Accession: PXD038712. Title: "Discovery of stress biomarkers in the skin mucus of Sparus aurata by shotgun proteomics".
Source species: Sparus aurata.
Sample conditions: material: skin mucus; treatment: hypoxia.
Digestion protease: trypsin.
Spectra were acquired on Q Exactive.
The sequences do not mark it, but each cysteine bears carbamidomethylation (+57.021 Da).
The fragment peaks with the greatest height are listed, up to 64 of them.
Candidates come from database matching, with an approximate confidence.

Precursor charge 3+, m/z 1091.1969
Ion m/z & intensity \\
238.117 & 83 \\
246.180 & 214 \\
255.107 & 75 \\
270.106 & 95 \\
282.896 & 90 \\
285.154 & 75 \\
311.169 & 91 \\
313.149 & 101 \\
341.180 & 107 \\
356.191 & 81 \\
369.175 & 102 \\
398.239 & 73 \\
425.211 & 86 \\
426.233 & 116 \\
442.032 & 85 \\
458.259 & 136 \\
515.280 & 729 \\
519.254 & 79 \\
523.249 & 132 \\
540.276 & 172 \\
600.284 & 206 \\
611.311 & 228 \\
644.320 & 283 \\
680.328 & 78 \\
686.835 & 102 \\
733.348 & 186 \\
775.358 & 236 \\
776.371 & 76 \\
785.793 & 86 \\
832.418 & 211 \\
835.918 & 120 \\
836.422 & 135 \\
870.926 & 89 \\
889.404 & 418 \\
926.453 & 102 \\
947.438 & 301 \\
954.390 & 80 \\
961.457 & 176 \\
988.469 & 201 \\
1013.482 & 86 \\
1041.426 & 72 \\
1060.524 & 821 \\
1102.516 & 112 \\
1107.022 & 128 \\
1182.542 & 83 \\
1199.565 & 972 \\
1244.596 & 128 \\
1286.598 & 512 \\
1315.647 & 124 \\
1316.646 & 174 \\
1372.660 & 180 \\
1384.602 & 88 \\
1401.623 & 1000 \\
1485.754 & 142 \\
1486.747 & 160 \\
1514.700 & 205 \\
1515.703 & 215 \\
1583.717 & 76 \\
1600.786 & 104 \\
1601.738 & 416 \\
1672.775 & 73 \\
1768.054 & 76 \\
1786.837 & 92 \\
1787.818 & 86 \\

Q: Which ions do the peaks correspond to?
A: 246.180 = y2, 458.259 = y4, 515.280 = y5, 644.320 = y6, 775.358 = y7, 889.404 = y8, 988.469 = y9, 1102.516 = y10, 1199.565 = y11, 600.284 = y11++, 1286.598 = y12, 1401.623 = y13, 1514.700 = y14, 1601.738 = y15, 1672.775 = y16, 1786.837 = y17, 733.348 = b7, 832.418 = b8, 947.438 = b9, 1060.524 = b10, 1244.596 = b12, 1315.647 = b13, 1372.660 = b14, 686.835 = b14++, 1485.754 = b15, 835.918 = b17++, 1182.542 = y11-NH3, 1384.602 = y13-NH3, 1583.717 = y15-H2O, 870.926 = b18-NH3++, 270.106 = int. GPD, 285.154 = int. GLN, 311.169 = int. PNV, 313.149 = int. PSAG, 356.191 = int. AGLN, 369.175 = int. GPDV, 425.211 = int. PNVN, 426.233 = int. PSAGL, 540.276 = int. PSAGLN, 836.422 = b17++ iso1, 1316.646 = b13 iso1, 1486.747 = b15 iso1, 1515.703 = y14 iso1

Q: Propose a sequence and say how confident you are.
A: VKGEGFDVDLPSAGLNASIDSPNVNMEGPDVK [99%]

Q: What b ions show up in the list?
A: b7, b8, b9, b10, b12, b13, b14, b15 and b17.

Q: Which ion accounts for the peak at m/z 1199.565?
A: The peak at m/z 1199.565 is y11: the last 11 residues (PNVNMEGPDVK), charge 1+.

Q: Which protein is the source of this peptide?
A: AHNAK nucleoprotein (AHNAK, A0A671VWS5), residues 6233 to 6264.

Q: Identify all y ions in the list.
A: y2, y4, y5, y6, y7, y8, y9, y10, y11, y12, y13, y14, y15, y16 and y17.